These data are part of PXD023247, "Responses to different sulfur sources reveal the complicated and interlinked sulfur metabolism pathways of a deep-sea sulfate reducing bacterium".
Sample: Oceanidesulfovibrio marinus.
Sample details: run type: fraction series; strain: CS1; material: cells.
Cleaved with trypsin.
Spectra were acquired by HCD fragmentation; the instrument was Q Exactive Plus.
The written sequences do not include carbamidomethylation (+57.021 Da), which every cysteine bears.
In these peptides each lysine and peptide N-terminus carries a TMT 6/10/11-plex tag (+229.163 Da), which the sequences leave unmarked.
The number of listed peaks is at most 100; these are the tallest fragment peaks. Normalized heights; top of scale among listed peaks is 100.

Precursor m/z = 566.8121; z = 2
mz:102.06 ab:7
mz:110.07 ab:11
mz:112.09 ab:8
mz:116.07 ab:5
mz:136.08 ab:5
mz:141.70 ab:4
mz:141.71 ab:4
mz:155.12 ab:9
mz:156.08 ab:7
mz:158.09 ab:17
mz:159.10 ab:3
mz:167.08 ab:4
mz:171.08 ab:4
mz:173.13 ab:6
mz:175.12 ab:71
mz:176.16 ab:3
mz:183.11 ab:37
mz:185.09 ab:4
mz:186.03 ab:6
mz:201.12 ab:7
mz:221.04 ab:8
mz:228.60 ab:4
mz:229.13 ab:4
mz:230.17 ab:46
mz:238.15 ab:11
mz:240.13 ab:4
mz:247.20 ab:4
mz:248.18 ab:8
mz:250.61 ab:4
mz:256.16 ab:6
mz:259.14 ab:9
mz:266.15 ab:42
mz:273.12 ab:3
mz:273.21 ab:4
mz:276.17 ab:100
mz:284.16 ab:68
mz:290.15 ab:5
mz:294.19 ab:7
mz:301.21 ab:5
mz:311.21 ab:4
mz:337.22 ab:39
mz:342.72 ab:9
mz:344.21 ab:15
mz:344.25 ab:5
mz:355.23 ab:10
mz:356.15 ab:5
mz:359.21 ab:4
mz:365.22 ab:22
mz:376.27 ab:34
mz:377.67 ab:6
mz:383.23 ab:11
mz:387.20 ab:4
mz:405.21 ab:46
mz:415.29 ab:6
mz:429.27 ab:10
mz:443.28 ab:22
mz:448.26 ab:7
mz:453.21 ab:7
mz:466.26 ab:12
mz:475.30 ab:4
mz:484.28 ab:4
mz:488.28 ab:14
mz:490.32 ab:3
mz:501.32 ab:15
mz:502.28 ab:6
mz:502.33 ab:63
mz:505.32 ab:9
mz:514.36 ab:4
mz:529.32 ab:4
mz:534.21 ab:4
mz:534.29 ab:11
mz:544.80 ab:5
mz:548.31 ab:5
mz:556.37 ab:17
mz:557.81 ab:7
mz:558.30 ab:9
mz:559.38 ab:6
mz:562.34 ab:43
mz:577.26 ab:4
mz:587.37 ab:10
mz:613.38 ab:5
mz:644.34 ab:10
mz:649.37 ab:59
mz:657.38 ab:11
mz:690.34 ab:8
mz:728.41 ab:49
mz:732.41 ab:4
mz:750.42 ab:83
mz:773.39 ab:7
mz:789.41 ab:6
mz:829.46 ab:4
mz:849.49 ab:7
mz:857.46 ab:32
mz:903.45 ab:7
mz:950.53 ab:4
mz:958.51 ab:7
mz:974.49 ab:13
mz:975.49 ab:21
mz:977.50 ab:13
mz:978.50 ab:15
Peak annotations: {"102.06": "imm E", "112.09": "imm R-NH3", "158.09": "y1-NH3", "175.12": "y1", "230.17": "intact tag", "259.14": "y2-NH3", "276.17": "y2", "344.21": "b1", "387.20": "y3-H2O", "405.21": "y3", "415.29": "a2", "443.28": "b2", "556.37": "b3", "557.81": "precursor-H2O 2+", "558.30": "precursor-NH3 2+", "577.26": "y5", "613.38": "b4", "690.34": "y6", "728.41": "b5", "789.41": "y7", "829.46": "a6", "857.46": "b6", "958.51": "b7"}
Candidate sequences:
1. NVIGDETR	99%
PTMs: only the fixed ones | Chemical formula: C44[13C]4H82N13[15N]O17 | Calculated monoisotopic mass: 1131.6087 Da | Precursor mass error: +0.8 ppm | Order not shown by the fragments: none